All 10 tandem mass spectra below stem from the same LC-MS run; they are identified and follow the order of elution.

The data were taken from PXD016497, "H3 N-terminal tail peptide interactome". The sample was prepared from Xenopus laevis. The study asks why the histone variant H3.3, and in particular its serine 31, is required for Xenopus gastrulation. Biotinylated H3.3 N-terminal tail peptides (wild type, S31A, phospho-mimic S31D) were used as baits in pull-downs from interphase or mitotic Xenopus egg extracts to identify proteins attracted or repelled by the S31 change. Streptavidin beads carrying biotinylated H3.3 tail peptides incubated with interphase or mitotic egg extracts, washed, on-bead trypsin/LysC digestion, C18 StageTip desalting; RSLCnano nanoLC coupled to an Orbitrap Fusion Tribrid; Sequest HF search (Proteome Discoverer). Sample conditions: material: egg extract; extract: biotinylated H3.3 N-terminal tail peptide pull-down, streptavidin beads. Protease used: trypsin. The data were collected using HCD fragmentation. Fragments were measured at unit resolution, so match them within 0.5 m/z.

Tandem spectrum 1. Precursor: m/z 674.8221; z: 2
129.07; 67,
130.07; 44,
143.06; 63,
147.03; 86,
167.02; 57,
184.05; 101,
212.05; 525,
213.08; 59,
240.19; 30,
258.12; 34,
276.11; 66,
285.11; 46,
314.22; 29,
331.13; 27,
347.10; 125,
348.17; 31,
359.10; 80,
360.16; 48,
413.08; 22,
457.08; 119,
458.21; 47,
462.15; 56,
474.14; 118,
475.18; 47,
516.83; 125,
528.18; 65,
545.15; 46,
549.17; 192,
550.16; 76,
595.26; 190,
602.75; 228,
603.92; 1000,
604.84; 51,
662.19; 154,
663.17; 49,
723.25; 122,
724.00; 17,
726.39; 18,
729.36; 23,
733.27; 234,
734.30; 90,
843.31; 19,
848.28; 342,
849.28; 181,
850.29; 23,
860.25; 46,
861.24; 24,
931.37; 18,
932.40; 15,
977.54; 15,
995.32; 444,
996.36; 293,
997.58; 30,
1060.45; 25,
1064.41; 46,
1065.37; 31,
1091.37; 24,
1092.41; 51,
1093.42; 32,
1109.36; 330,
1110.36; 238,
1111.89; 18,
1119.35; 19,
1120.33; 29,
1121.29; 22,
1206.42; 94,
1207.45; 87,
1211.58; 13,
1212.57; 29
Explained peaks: [(147.03, "y1 +K"), (276.11, "y2 +E"), (347.10, "y3 +A"), (462.15, "y4 +D"), (549.17, "y5 +S"), (662.19, "y6 +L"), (733.27, "y7 +A"), (848.28, "y8 +D"), (995.32, "y9 +F"), (1109.36, "y10 +N"), (1206.42, "y11 +P"), (603.92, "y11(2+)"), (143.06, "b2 +AA"), (129.07, "y1-H2O"), (258.12, "y2-H2O"), (1091.37, "y10-H2O"), (1092.41, "y10-NH3"), (212.05, "a3"), (550.16, "y5 M+1"), (663.17, "y6 M+1"), (734.30, "y7 M+1"), (849.28, "y8 M+1"), (996.36, "y9 M+1"), (1093.42, "y10-NH3 M+1"), (1110.36, "y10 M+1"), (1207.45, "y11 M+1")]
Sequence: AAPNFDALSDAEK
Reliability: very strong, 99%
Could also be: none
Modifications: none | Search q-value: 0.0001

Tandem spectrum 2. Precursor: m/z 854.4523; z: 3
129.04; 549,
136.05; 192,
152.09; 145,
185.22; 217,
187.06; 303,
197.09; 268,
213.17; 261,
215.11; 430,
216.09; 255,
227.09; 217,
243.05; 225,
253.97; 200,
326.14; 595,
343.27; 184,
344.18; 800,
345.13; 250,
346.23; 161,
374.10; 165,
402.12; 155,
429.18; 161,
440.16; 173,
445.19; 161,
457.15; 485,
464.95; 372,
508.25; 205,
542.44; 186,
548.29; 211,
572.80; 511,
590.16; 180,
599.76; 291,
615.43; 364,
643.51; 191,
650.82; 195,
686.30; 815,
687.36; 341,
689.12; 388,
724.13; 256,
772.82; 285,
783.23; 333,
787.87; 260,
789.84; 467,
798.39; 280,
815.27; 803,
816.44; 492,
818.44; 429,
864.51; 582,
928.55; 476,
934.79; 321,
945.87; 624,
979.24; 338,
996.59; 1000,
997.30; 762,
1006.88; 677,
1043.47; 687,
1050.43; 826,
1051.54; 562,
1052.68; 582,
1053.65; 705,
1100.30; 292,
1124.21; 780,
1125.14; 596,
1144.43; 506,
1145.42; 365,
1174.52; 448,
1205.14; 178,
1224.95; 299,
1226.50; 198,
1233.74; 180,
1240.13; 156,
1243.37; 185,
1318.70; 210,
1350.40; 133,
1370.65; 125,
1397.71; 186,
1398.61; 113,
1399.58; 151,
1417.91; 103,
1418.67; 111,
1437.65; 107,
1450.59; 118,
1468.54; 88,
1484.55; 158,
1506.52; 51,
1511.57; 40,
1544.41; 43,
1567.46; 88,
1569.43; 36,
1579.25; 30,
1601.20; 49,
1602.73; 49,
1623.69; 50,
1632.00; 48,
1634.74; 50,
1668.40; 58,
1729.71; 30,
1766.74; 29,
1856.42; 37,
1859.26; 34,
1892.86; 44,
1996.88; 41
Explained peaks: [(615.43, "y5"), (686.30, "y6 +A"), (815.27, "y7 +E"), (928.55, "y8 +L"), (464.95, "y8(2+)"), (1043.47, "y9 +D"), (1144.43, "y10 +T"), (572.80, "y10(2+)"), (1397.71, "y13 +PGV"), (1484.55, "y14 +S"), (864.51, "y16(2+) +KD"), (945.87, "y17(2+) +Y"), (996.59, "y18(2+) +T"), (1052.68, "y19(2+) +L"), (1174.52, "y21(2+) +EL"), (783.23, "y21(3+)"), (1224.95, "y22(2+) +T"), (215.11, "b2 +LT"), (344.18, "b3 +E"), (457.15, "b4 +L"), (1318.70, "b12"), (1417.91, "b13 +V"), (129.04, "y1-H2O"), (798.39, "y7-NH3"), (1226.50, "y11-NH3"), (197.09, "b2-H2O"), (326.14, "b3-H2O"), (1399.58, "b13-H2O"), (1729.71, "b16-NH3"), (187.06, "a2"), (429.18, "a4"), (650.82, "y12(2+) or b12-H2O(2+)"), (136.05, "immonium Y"), (687.36, "y6 M+1"), (816.44, "y7 M+1"), (1145.42, "y10 M+1"), (1398.61, "y13 M+1")]
Sequence: LTELLTYKDSPGVTDLEASRPQK
Reliability: very strong, 99%
Could also be: none
Modifications: none | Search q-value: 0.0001

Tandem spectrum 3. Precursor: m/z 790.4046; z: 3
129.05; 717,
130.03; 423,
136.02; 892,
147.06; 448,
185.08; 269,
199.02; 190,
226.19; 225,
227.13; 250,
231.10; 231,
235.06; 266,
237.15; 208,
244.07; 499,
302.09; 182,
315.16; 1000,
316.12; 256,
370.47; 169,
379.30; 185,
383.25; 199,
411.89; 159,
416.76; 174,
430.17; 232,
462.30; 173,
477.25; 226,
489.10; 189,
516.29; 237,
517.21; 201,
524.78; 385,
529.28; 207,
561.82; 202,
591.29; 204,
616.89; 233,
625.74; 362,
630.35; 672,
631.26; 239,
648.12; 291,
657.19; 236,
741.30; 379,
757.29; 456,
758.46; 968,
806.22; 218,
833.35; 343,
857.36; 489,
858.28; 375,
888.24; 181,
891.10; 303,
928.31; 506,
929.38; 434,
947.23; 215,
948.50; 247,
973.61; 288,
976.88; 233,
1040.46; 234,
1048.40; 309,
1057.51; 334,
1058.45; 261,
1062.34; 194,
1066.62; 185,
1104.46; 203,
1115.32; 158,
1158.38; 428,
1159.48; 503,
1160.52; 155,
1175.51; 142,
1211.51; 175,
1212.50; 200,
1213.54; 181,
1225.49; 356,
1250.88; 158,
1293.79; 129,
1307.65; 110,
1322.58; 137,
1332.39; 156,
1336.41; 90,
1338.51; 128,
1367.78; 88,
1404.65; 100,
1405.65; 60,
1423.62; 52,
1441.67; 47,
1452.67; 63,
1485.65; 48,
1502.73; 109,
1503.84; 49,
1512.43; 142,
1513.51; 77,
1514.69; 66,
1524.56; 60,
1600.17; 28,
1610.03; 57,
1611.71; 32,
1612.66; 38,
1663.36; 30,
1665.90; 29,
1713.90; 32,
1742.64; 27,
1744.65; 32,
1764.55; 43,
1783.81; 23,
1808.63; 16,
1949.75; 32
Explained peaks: [(147.06, "y1 +K"), (315.16, "y3 +PA"), (430.17, "y4 +D"), (529.28, "y5 +V"), (630.35, "y6 +T"), (758.46, "y7 +Q"), (857.36, "y8 +V"), (928.31, "y9 +A"), (1057.51, "y10 +E"), (1158.38, "y11 +T"), (244.07, "b2 +DK"), (833.35, "b7"), (947.23, "b8 +N"), (1048.40, "b9 +T"), (524.78, "b9(2+)"), (1211.51, "b10 +Y"), (657.19, "b11(2+) +T"), (1441.67, "b12 +E"), (757.29, "b13(2+) +A"), (1611.71, "b14 +V"), (806.22, "b14(2+)"), (129.05, "y1-H2O"), (1040.46, "y10-NH3"), (1404.65, "y13-H2O"), (226.19, "b2-H2O"), (227.13, "b2-NH3"), (1423.62, "b12-H2O"), (136.02, "immonium Y"), (631.26, "y6 M+1"), (1058.45, "y10 M+1"), (1612.66, "b14 M+1")]
Sequence: DKPHEIINTYTEAVQTVDPAK
Reliability: very strong, 99%
Could also be: none
Modifications: none | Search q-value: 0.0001

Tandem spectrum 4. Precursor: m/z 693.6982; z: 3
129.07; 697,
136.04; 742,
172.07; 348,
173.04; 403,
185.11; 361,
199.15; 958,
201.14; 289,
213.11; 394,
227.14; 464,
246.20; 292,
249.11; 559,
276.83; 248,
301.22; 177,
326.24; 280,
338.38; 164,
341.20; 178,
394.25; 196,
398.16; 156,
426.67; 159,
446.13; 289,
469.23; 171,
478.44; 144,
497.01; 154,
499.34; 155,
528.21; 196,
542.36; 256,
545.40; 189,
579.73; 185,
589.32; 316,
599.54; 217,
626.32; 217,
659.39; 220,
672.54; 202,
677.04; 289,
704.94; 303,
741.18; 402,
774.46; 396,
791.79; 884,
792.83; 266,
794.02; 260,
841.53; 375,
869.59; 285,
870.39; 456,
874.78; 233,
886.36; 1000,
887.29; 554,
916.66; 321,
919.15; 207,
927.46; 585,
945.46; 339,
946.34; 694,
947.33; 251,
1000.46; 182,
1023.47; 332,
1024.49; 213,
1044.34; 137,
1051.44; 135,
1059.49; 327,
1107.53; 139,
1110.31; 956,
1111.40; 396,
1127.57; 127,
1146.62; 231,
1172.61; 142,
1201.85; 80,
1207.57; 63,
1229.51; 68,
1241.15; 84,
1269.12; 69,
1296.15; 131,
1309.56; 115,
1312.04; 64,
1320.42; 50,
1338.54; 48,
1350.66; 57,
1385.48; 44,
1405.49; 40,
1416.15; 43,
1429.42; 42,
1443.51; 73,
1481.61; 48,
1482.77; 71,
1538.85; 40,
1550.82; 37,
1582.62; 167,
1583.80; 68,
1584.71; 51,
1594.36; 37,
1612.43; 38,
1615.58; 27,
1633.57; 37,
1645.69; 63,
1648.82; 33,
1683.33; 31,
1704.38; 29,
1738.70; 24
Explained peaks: [(246.20, "y2 +AR"), (446.13, "y4 +AE"), (545.40, "y5 +V"), (886.36, "y8 +PML"), (1023.47, "y9 +H"), (1110.31, "y10 +S"), (1481.61, "y13 +GQW"), (741.18, "y13(2+)"), (1582.62, "y14 +T"), (791.79, "y14(2+)"), (841.53, "y15(2+) +V"), (1738.70, "y16 +G"), (870.39, "y16(2+)"), (927.46, "y17(2+) +N"), (227.14, "b2 +LL"), (341.20, "b3 +N"), (398.16, "b4 +G"), (497.01, "b5 +V"), (1633.57, "b15"), (199.15, "a2"), (469.23, "a5"), (528.21, "y5-NH3 or y14(3+)"), (887.29, "y8 M+1"), (1024.49, "y9 M+1"), (1111.40, "y10 M+1"), (1583.80, "y14 M+1")]
Sequence: LLNGVTGQWSHPMLVAEAR
Reliability: very strong, 99%
Could also be: none
Modifications: none | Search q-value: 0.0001

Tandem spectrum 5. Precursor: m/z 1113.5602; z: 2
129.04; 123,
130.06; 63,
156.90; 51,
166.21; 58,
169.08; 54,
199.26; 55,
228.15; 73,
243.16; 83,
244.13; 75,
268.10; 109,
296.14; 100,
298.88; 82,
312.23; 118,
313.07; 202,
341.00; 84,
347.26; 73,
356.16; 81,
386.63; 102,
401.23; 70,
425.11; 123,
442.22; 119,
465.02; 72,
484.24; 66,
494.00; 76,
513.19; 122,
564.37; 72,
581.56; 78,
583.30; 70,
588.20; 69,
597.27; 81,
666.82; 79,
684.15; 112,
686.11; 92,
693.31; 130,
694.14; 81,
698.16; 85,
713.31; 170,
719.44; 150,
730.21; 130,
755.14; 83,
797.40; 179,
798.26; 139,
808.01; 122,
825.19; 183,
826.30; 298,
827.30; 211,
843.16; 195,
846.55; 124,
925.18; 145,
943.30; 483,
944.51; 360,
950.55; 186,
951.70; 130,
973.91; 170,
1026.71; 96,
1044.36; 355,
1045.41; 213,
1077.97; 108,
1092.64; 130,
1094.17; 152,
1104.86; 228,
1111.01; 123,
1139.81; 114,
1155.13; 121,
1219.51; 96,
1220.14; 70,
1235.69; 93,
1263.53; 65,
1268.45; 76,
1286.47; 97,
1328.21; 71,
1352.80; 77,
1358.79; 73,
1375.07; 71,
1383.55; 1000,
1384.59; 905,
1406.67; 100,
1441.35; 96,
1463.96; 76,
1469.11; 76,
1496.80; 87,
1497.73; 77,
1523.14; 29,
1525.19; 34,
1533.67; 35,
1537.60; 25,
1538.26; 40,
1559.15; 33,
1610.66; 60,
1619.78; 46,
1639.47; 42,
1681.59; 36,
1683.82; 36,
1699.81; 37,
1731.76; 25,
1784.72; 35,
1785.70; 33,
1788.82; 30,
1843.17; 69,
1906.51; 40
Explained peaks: [(347.26, "y3 +AEK"), (943.30, "y8"), (1044.36, "y9 +T"), (1286.47, "y11 +EI"), (1383.55, "y12 +P"), (1496.80, "y13 +L"), (1784.72, "y16 +SSN"), (313.07, "b3 +QAL"), (730.21, "b7"), (843.16, "b8 +L"), (129.04, "y1-H2O"), (1268.45, "y11-H2O"), (296.14, "b3-NH3"), (425.11, "b4-NH3"), (713.31, "b7-NH3"), (825.19, "b8-H2O"), (826.30, "b8-NH3"), (442.22, "b4 or y4-H2O"), (1045.41, "y9 M+1"), (1384.59, "y12 M+1"), (1497.73, "y13 M+1"), (1785.70, "y16 M+1")]
Sequence: QALESSNLPEITPEEQLAEK
Reliability: very strong, 99%
Could also be: none
Modifications: none | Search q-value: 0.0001

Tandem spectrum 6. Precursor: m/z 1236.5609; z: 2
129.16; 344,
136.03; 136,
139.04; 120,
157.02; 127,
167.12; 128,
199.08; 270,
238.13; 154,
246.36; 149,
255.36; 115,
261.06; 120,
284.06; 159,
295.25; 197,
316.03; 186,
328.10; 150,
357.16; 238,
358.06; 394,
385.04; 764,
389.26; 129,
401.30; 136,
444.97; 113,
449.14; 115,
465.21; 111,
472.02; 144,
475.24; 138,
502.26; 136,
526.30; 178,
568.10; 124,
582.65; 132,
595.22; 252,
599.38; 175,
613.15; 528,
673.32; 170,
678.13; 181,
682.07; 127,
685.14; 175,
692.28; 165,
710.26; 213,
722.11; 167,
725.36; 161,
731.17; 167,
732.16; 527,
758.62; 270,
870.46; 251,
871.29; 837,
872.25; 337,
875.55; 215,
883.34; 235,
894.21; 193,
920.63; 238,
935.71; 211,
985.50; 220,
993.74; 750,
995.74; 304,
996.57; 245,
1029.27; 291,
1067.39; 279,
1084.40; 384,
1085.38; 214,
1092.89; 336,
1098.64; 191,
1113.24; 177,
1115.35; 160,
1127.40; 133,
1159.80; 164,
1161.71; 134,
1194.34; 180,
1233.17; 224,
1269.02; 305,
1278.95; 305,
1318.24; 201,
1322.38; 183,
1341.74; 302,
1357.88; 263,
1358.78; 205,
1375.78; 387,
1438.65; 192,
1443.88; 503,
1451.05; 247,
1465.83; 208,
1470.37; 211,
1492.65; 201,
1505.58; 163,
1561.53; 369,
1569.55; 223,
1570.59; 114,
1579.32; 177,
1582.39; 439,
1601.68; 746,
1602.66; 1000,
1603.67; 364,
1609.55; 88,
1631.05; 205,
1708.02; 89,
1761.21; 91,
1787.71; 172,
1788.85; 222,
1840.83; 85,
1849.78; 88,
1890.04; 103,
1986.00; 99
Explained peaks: [(870.46, "y7"), (985.50, "y8 +D"), (1084.40, "y9 +V"), (1375.78, "y12 +GSF"), (1601.68, "y14 +PE"), (1787.71, "y16 +GE"), (993.74, "y18(2+) +PT"), (358.06, "b3 +LDE"), (685.14, "b6 +EPT"), (871.29, "b8 +GE"), (1602.66, "b15"), (136.03, "immonium Y"), (872.25, "b8 M+1"), (1085.38, "y9 M+1"), (1603.67, "b15 M+1"), (1788.85, "y16 M+1")]
Sequence: LDEEPTGEPEGSFVDYQTTMVK
Reliability: strong, 90%
Could also be: none
Modifications: none | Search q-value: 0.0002

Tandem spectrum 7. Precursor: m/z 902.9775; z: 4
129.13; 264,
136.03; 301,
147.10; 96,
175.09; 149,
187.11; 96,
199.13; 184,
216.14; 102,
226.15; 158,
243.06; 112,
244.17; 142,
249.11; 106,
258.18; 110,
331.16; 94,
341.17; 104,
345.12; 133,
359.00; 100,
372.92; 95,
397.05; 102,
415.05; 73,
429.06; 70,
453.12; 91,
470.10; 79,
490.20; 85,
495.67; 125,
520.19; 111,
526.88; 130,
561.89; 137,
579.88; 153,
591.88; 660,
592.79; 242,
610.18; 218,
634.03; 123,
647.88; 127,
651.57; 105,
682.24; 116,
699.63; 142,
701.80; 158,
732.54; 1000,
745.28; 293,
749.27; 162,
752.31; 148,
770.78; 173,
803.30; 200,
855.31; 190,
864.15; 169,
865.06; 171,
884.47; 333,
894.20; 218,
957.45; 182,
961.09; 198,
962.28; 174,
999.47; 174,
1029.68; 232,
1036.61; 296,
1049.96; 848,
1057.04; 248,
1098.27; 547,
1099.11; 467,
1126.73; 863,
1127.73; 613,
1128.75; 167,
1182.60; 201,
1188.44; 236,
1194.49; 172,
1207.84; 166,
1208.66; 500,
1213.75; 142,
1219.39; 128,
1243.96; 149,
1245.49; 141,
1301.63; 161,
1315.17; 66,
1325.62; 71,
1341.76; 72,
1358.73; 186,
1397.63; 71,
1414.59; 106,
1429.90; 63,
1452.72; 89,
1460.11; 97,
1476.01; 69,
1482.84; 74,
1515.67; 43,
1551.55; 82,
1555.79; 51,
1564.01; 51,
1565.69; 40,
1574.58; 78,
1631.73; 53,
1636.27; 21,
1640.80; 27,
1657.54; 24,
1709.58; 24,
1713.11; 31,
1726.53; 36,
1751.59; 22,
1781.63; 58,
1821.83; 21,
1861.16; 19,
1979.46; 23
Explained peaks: [(175.09, "y1 +R"), (331.16, "y3 +VG"), (244.17, "y5(2+) +VG"), (359.00, "y7(2+) +QT"), (1182.60, "y11"), (591.88, "y11(2+)"), (957.45, "y17(2+)"), (1049.96, "y19(2+) +PS"), (1098.27, "y20(2+) +P"), (732.54, "y20(3+)"), (1126.73, "y21(2+) +G"), (1243.96, "y23(2+) +AY"), (1301.63, "y24(2+) +D"), (1194.49, "b11"), (1341.76, "b24(2+)"), (1397.63, "b13-NH3"), (199.13, "a2"), (1414.59, "b13 or y26(2+)"), (136.03, "immonium Y")]
Sequence: LLSKPQNLNDAYGPPSNFLEIDVRNPQTVGVGR
Reliability: very strong, 99%
Could also be: none
Modifications: none | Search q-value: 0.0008

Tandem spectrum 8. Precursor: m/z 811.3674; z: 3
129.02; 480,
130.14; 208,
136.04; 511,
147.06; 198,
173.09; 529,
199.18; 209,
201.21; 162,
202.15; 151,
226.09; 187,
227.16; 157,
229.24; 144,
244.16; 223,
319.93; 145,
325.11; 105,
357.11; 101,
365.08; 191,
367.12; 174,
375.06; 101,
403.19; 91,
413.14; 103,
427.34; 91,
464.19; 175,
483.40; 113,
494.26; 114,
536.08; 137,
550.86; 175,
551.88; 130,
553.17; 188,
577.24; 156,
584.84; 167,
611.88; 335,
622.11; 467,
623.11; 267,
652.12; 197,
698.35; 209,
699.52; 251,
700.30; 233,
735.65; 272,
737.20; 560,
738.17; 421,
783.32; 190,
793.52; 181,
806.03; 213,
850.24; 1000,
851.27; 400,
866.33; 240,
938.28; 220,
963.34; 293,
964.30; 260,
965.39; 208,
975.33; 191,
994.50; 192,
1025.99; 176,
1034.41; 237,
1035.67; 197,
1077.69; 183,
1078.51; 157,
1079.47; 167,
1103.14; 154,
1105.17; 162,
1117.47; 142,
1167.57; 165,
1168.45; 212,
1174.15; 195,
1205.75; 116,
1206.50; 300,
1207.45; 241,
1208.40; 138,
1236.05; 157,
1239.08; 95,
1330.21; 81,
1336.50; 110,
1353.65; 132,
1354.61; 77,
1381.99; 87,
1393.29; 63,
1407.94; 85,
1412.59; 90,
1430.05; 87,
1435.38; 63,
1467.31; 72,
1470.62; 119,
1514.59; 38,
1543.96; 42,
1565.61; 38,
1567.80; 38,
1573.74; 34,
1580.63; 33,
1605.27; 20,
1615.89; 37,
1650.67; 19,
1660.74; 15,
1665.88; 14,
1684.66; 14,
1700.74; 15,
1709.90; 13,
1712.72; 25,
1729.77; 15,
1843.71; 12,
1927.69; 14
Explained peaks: [(147.06, "y1 +K"), (365.08, "y3 +SM"), (494.26, "y4 +E"), (622.11, "y6 +AG"), (737.20, "y7 +D"), (850.24, "y8 +L"), (963.34, "y9 +L"), (1034.41, "y10 +A"), (1206.50, "y12 +GD"), (1353.65, "y13 +F"), (464.19, "b4"), (577.24, "b5 +L"), (375.06, "b7(2+) +GD"), (483.40, "b9(2+) +ES"), (1079.47, "b10 +N"), (735.65, "b14(2+)"), (129.02, "y1-H2O"), (1336.50, "y13-NH3"), (1565.61, "b15-NH3"), (136.04, "immonium Y"), (851.27, "y8 M+1"), (1207.45, "y12 M+1"), (1354.61, "y13 M+1")]
Sequence: YGKDLGDESNFGDALLDAGESMK
Reliability: very strong, 99%
Could also be: none
Modifications: none | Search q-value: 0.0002

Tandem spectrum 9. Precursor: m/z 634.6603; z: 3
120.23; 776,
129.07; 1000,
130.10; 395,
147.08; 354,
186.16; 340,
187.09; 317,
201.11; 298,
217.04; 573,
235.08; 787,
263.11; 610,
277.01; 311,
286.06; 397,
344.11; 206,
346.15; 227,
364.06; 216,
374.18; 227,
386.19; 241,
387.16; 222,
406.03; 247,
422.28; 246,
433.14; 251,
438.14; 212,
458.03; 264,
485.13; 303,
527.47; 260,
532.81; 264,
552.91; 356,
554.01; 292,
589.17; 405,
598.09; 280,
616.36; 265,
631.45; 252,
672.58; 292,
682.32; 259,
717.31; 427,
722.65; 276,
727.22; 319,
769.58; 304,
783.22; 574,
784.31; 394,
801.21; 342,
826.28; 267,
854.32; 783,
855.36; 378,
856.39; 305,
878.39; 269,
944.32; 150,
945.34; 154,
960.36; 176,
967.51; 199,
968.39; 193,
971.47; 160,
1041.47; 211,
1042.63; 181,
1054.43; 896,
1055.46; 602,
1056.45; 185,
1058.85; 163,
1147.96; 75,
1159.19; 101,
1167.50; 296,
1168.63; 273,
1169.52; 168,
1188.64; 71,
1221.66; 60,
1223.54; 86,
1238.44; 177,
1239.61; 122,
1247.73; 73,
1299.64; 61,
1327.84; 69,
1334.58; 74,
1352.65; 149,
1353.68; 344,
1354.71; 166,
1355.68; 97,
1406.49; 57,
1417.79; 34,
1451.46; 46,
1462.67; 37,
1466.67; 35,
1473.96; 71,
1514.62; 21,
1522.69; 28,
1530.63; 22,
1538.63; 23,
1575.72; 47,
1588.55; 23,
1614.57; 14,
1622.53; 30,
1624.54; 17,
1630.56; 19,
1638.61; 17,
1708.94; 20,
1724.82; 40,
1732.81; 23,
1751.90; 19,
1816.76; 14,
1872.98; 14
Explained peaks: [(147.08, "y1 +K"), (422.28, "y3 +FK"), (682.32, "y5 +ME"), (783.22, "y6 +T"), (854.32, "y7 +A"), (967.51, "y8 +I"), (1054.43, "y9 +S"), (527.47, "y9(2+)"), (1167.50, "y10 +L"), (1238.44, "y11 +A"), (1352.65, "y12 +N"), (1451.46, "y13 +V"), (1538.63, "y14 +S"), (769.58, "y14(2+)"), (263.11, "b2 +FD"), (364.06, "b3 +T"), (129.07, "y1-H2O"), (1221.66, "y11-NH3"), (433.14, "b4-H2O"), (1462.67, "b14-H2O"), (235.08, "a2"), (346.15, "b3-H2O or y9-H2O(3+)"), (717.31, "b7-H2O or y13-H2O(2+)"), (878.39, "b16(2+) or y16(2+)"), (855.36, "y7 M+1"), (1055.46, "y9 M+1"), (1168.63, "y10 M+1"), (1239.61, "y11 M+1")]
Sequence: FDTSVNALSIATMEFKK
Reliability: very strong, 99%
Could also be: none
Modifications: none | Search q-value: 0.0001

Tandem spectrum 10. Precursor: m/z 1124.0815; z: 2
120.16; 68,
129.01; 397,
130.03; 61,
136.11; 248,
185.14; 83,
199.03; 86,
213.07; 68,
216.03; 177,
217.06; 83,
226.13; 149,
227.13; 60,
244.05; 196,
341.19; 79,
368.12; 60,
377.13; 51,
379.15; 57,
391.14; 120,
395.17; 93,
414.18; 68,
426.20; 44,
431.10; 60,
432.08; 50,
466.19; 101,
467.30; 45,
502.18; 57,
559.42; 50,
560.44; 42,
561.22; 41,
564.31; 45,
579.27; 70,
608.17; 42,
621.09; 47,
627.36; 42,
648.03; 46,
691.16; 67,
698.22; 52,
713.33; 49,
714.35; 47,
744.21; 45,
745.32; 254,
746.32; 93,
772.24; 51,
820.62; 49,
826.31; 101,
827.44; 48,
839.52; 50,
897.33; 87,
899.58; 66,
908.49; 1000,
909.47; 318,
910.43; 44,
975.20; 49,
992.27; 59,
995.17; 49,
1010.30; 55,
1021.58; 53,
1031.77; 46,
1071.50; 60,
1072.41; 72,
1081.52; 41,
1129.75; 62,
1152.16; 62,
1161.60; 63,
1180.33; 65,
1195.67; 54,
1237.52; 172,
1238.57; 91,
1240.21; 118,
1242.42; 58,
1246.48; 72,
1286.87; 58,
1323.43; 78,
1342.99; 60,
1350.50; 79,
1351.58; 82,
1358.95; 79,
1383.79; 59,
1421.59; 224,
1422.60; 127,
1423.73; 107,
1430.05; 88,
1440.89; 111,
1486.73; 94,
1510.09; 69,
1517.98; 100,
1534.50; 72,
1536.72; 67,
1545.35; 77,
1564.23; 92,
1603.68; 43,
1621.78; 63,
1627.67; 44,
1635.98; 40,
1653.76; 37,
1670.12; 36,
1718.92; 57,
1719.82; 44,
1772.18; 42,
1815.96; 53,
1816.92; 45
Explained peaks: [(244.05, "y2 +PK"), (391.14, "y3 +F"), (561.22, "y5 +GI"), (745.32, "y7 +PS"), (908.49, "y8 +Y"), (1021.58, "y9 +L"), (1237.52, "y11 +SE"), (1421.59, "y13 +AI"), (1621.78, "y15 +SI"), (1718.92, "y16 +P"), (1815.96, "y17 +P"), (216.03, "b2 +SQ"), (432.08, "b4 +TD"), (713.33, "b7 +PPS"), (826.31, "b8 +I"), (897.33, "b9 +A"), (1010.30, "b10 +I"), (129.01, "y1-H2O"), (226.13, "y2-H2O"), (1603.68, "y15-H2O"), (199.03, "b2-NH3"), (414.18, "b4-H2O"), (608.17, "b6-H2O"), (136.11, "immonium Y"), (746.32, "y7 M+1"), (827.44, "b8 M+1"), (909.47, "y8 M+1"), (1238.57, "y11 M+1"), (1422.60, "y13 M+1"), (1719.82, "y16 M+1"), (1816.92, "y17 M+1")]
Sequence: SQTDPPSIAISELYPSGIFPK
Reliability: very strong, 99%
Could also be: none
Modifications: none | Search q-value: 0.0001